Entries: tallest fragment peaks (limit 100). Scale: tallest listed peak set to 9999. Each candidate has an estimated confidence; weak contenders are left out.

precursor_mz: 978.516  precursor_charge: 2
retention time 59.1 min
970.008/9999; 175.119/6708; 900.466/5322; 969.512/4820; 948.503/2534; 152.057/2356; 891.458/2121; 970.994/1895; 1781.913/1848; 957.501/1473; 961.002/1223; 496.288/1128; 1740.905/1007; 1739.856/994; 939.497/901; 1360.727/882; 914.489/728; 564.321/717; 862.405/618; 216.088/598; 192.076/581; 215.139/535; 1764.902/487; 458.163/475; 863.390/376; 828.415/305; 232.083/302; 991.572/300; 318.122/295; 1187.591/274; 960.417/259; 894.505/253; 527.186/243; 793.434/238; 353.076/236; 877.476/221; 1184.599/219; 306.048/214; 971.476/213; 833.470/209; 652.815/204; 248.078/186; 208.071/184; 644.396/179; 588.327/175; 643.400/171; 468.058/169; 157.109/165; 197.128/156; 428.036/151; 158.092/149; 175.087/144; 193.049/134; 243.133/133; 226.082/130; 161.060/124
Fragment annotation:
  970.008 parent-NH3²⁺
  175.119 y1
  969.512 parent-H2O²⁺
  891.458 b15²⁺
  1781.913 b15
  564.321 y9²⁺
  215.139 a2
  1764.902 b15-NH3
  1184.599 b10
  643.400 y5
  157.109 y1-H2O
  158.092 y1-NH3
  243.133 b2
Matches:
* EIELQSEAQREQALRR - 90%
Modifications: none
Formula: C80H138N28O29
Monoisotopic mass: 1955.0185 Da
Cleavages seen: 5 of 15
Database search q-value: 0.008
Species: Ruegeria pomeroyi
Precursor neutral mass: 1955.017 Da
Order not fixed by the main ion series: E1-I2, E3-E7, A8-R10, Q12-R15

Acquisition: The study's record names Alteromonas macleodii and Ruegeria pomeroyi DSS-3. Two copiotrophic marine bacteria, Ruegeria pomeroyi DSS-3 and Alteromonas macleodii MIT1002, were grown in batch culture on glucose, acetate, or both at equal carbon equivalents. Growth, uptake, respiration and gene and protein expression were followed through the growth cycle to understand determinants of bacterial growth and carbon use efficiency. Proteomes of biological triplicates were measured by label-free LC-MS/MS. Recorded for this sample: strain: DSS-3; material: cells; medium: glucose + acetate. Digest: trypsin. Spectra from Orbitrap Fusion.